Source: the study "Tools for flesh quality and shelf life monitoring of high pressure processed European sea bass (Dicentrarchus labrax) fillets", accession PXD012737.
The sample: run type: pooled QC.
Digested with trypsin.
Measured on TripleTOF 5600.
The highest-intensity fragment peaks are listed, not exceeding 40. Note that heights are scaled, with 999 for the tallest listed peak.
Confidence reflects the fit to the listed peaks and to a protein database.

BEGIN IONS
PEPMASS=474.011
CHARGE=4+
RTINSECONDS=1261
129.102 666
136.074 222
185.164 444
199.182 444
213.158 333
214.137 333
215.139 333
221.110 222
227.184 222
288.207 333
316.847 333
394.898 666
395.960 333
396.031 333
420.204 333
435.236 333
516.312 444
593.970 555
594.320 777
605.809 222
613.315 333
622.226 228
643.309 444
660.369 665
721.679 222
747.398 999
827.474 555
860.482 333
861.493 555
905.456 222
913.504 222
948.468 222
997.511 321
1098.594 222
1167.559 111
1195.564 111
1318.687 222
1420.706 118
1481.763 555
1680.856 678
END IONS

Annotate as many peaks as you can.
136.074: imm(Y)
185.164: a2
213.158: b2
288.207: y2
516.312: y4
660.369: y6
747.398: y7
860.482: y8
1098.594: y10
1318.687: y12
1481.763: y13
1680.856: y15

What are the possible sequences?
IVAKYGYTHLSSGDLLR (99%)

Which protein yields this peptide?
Adenylate kinase isoenzyme 1 (AK1, A0A8C4DBM1), residues 47 to 63.

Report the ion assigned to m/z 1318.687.
m/z 1318.687 = y12; the last 12 residues (GYTHLSSGDLLR), charge 1+.

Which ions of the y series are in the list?
y2, y4, y6, y7, y8, y10, y12, y13 and y15.

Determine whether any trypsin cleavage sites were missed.
1 (after K4).